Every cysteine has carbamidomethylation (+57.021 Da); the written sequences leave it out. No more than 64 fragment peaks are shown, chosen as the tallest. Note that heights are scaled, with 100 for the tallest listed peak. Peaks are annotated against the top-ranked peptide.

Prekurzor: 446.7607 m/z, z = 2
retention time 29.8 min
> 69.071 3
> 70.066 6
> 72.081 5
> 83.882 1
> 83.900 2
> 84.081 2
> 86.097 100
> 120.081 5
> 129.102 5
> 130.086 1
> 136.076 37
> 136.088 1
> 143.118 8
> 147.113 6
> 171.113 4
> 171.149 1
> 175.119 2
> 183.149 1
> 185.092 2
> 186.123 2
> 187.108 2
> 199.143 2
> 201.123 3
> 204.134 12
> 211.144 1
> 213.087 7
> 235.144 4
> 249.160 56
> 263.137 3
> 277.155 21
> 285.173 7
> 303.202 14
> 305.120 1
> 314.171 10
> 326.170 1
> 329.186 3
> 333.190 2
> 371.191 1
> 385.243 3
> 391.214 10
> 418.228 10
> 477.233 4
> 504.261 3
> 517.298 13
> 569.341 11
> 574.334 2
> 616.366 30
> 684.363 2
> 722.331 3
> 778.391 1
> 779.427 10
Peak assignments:
- 72.081: immonium V
- 84.081: immonium K-NH3
- 86.097: immonium L/I
- 129.102: y1-H2O
- 130.086: y1-NH3
- 136.076: immonium Y
- 147.113: y1
- 171.149: int(VV-CO)
- 186.123: y2-H2O
- 187.108: y2-NH3
- 199.143: int(VV)
- 204.134: y2
- 235.144: int(YV-CO)
- 249.160: a2
- 263.137: int(YV)
- 277.155: b2
- 303.202: y3
- 314.171: int(VVD)
- 371.191: int(VDVG)
- 418.228: y4
- 477.233: int(YVVD)
- 517.298: y5
- 616.366: y6
- 779.427: y7
Candidate sequences:
1. IYVVDVGK, near certain, 99%
Chemical formula: C42H69N9O12; Theoretical neutral mass: 891.5066 Da; Precursor mass error: +0.3 ppm; Intensity explained: 78%; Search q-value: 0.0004; Observed mass: 891.507 Da; Residues the ladder does not order: none

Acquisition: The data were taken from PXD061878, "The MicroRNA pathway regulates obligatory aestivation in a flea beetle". The biological material was derived from Psylliodes chrysocephalus. Recorded for this sample: material: whole body, adult females (pool of 4). Digest: trypsin. Mass spectrometer Q Exactive, fragmentation HCD.